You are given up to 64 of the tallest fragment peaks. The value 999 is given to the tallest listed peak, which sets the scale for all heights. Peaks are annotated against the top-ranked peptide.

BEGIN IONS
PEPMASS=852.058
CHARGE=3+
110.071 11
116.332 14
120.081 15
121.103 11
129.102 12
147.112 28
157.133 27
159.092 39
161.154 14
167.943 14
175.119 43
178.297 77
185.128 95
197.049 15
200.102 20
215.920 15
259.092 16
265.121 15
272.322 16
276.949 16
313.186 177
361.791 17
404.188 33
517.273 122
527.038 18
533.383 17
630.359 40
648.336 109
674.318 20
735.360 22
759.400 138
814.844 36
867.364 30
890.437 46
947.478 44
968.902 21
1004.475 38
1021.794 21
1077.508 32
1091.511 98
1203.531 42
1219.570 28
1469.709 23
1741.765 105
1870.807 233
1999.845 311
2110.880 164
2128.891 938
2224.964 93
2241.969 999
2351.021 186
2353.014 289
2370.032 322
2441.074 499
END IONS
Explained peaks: 157.133 (a2); 175.119 (y1); 185.128 (b2); 200.102 (int AQ); 259.092 (int EE); 313.186 (b3); 404.188 (y3); 517.273 (y4); 630.359 (y5); 759.400 (y6); 814.844 (y13²⁺); 890.437 (y7); 1004.475 (y8); 1077.508 (b9); 1091.511 (y9); 1219.570 (y10); 1741.765 (y14); 1870.807 (y15); 1999.845 (y16); 2110.880 (y17-H2O); 2128.891 (y17); 2224.964 (y18-NH3); 2241.969 (y18); 2353.014 (y19-NH3); 2370.032 (y19); 2441.074 (y20)
Candidate: IAQLEEELEEEQSNMELLNDR, carrying a sodium ion in place of a proton (+21.982 Da) at an undetermined site - highly likely
Source protein: Myosin-10 (MYH10, P35580); Observed mass: 2553.152 Da

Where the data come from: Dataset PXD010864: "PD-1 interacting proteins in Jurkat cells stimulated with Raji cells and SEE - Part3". The sample originates from Homo sapiens. Experimental condition: strain: Jurkat T cells with Raji B cells; material: cell lysate; extract: Strep-Tactin affinity purification of PD-1 complexes. The proteins had been digested by trypsin. The instrument was Orbitrap Fusion Lumos. Fragment m/z values are singly charged equivalents where a charge could be assigned, and as recorded otherwise.